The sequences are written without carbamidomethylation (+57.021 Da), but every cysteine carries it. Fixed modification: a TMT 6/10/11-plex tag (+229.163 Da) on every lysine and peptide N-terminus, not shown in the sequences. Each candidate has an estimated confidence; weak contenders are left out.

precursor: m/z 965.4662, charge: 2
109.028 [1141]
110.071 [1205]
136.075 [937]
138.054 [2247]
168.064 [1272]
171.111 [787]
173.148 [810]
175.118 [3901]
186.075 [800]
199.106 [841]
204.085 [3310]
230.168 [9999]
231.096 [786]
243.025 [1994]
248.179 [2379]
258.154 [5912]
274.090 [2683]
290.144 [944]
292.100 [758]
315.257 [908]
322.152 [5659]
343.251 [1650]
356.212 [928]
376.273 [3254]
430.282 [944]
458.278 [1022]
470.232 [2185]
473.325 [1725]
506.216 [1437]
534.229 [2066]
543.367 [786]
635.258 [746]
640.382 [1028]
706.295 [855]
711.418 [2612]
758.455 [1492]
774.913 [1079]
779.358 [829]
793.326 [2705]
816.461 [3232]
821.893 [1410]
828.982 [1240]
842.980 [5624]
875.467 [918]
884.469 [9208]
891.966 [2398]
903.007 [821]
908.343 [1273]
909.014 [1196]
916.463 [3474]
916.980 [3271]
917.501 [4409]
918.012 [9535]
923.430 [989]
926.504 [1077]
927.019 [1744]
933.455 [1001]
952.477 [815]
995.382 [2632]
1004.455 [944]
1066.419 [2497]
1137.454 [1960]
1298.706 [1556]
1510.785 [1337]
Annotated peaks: y(1) (175.12), y(2) (322.15), y(4) (534.23), b(1) (343.25), b(2) (430.28), b(3) (543.37), b(6) (816.46), y(2)-CH4SO (258.15), y(4)-CH4SO (470.23), b(12)-H3PO4 (1298.71), b(14)-H3PO4 (1510.79), a(1) (315.26), precursor-H3PO4^2+ (916.46), precursor-CH4SO^2+ (933.46), cleaved tag (230.17)
Candidate: LSLTGDGVGTVS(+79.97)PN(+0.98)M(+15.99)R
Probability correct: 0.65
Could also be: none of these [0.35]

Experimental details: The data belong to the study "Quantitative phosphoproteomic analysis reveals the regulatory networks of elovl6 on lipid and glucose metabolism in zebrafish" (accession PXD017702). Sample source (organism): Danio rerio. Experimental condition: material: liver; extract: IMAC phosphopeptide enrichment; tmt mix: wild type and elovl6 knockout livers. Digestion: trypsin. How were the spectra acquired? On Q Exactive Plus, using HCD.